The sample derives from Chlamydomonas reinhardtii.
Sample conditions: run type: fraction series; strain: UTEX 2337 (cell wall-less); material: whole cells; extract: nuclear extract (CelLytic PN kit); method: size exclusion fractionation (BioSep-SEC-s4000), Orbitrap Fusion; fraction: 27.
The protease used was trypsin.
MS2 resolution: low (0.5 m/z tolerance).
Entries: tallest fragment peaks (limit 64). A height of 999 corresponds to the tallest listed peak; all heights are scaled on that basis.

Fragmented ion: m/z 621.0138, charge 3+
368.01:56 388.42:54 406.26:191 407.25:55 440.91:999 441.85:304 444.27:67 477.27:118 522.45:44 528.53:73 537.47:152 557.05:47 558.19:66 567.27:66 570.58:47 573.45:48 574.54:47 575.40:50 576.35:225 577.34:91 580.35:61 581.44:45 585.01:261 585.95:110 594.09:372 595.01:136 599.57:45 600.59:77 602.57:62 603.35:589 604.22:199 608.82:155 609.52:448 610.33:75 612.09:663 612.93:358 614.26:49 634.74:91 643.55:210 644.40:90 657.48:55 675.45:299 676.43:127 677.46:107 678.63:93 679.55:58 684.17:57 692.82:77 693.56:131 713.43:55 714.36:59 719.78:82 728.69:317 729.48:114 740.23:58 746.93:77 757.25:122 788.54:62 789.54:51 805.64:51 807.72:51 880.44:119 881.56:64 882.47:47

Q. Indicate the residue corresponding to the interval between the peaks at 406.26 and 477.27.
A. gap=71.01; residue=alanine (A); residue mass=71.04

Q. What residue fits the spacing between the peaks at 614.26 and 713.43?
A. The separation is 99.17, consistent with valine (V) at residue mass 99.07.

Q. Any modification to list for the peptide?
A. None to report.

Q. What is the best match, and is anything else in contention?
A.
#1 GTVKEVVSGDTLVVAGTTK	99%

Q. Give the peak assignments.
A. 594.09 -> b(12) 2+ | 728.69 -> b(15) 2+ | 675.45 -> y(7) | 585.01 -> b(12)-H2O 2+ | 576.35 -> y(6) | 643.55 -> b(13) 2+ | 406.26 -> y(4) | 537.47 -> b(11) 2+ | 676.43 -> y(7) 13C | 757.25 -> b(16) 2+ | 477.27 -> y(5) | 577.34 -> y(6) 13C | 788.54 -> y(8) | 713.43 -> b(7) | 407.25 -> y(4) 13C | 614.26 -> b(6)

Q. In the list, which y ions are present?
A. y4, y5, y6, y7 and y8.

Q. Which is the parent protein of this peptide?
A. Uncharacterized protein (CHLRE_11g477850v5, A0A2K3D8G2), residues 8 to 26.

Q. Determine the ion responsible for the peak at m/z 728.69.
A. That's b(15) 2+ at m/z 728.69, in other words the first 15 residues (GTVKEVVSGDTLVVA), charge 2+.